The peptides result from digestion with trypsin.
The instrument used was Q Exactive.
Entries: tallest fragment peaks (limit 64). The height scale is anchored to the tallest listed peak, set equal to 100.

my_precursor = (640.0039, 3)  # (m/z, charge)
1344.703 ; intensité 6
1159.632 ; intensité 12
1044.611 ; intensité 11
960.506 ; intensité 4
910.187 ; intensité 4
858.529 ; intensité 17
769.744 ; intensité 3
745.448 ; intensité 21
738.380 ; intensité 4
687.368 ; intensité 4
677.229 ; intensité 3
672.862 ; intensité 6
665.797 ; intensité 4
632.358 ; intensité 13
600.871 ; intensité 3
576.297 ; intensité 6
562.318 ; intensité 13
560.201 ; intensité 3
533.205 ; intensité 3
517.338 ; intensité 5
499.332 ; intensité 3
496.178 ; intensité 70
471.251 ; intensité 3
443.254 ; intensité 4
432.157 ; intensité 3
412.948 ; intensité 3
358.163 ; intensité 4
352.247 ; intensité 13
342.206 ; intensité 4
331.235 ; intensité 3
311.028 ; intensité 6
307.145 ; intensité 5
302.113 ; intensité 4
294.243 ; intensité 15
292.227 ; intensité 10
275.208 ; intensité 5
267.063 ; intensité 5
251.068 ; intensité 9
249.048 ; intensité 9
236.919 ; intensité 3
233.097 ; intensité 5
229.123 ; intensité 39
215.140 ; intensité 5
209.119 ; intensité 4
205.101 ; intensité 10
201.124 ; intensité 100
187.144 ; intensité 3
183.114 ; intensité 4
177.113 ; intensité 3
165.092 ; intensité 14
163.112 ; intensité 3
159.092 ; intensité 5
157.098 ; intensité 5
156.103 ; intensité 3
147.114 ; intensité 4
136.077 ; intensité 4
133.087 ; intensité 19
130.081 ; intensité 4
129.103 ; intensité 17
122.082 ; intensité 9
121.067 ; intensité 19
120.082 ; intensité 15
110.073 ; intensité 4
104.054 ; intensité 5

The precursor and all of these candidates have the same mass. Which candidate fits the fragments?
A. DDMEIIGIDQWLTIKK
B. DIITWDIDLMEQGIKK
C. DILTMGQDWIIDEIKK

DILTMGQDWIIDEIKK (C). Matched b and y ions by option: 2 for A, 5 for B and 13 for C.

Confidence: 0.99
Assignments: 104.054 -> immonium M | 129.103 -> y1-H2O+ | 147.114 -> y1+ | 159.092 -> immonium W | 201.124 -> a2+ | 275.208 -> y2+ | 342.206 -> b3+ | 358.163 -> int IDE | 432.157 -> int MGQD | 443.254 -> b4+ | 499.332 -> y4-H2O+ | 517.338 -> y4+ | 632.358 -> y5+ | 672.862 -> y11++ | 738.380 -> y12++ | 745.448 -> y6+ | 858.529 -> y7+ | 1044.611 -> y8+ | 1159.632 -> y9+ | 1344.703 -> y11+